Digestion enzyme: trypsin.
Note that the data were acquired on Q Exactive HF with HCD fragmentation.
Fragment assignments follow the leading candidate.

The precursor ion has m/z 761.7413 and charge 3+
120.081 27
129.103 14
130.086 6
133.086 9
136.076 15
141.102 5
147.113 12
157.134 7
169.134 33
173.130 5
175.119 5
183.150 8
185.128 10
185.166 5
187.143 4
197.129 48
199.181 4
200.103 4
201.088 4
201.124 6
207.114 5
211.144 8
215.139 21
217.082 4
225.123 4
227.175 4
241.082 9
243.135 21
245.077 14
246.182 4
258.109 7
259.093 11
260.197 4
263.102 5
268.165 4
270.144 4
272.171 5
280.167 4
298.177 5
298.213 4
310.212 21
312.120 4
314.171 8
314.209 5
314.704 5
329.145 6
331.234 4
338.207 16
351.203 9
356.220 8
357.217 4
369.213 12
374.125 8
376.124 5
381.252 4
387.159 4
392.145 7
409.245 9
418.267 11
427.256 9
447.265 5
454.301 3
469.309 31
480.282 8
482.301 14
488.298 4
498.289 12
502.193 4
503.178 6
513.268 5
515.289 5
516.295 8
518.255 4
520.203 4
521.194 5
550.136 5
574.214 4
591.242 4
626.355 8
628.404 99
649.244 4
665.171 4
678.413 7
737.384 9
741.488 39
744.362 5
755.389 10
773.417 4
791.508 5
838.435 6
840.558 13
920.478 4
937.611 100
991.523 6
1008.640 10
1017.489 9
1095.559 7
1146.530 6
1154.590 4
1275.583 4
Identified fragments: [(147.11, "y1"), (260.20, "y2"), (331.23, "y3"), (418.27, "y4"), (628.40, "y6"), (314.70, "y6^2"), (741.49, "y7"), (840.56, "y8"), (937.61, "y9"), (469.31, "y9^2"), (1008.64, "y10"), (243.14, "b2"), (356.22, "b3"), (427.26, "b4"), (498.29, "b5"), (626.36, "b6"), (755.39, "b7"), (1017.49, "b9"), (1146.53, "b10"), (1275.58, "b11"), (129.10, "y1-H2O"), (130.09, "y1-NH3"), (314.21, "y3-NH3"), (201.12, "y4-NH3^2"), (920.48, "y17-NH3^2"), (225.12, "b2-H2O"), (338.21, "b3-H2O"), (409.25, "b4-H2O"), (480.28, "b5-H2O"), (737.38, "b7-H2O"), (215.14, "a2"), (157.13, "LA-CO internal"), (169.13, "PV-CO internal"), (183.15, "IP-CO internal"), (185.13, "LA internal"), (197.13, "PV internal"), (199.18, "LL-CO internal"), (200.10, "AQ internal"), (201.09, "EA internal"), (211.14, "IP internal"), (217.08, "DE-CO internal"), (227.18, "LL internal"), (241.08, "EE-H2O internal"), (245.08, "DE internal"), (258.11, "QE internal"), (259.09, "EE internal"), (263.10, "FD internal"), (268.17, "APV internal"), (280.17, "PIS-H2O internal"), (298.18, "PIS internal"), (298.21, "LLA internal"), (310.21, "PVI internal"), (329.15, "AQE internal"), (369.21, "PISA internal"), (381.25, "APVI internal"), (392.15, "EFD internal"), (482.30, "PISAL internal"), (520.20, "QEFD internal"), (120.08, "imm F")]
Possible identities:
- ELLAAQEFDEEAPVIPISALK [99%]
Modified residues: none; Formula: C104H167N23O34; Calculated mass: 2282.2046 Da; Share of listed intensity explained: 79%; Bond coverage: 17 of 20; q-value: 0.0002; Measured neutral mass: 2282.202 Da; Order not shown by the fragments: E1-L2, F8-D9, P16-I17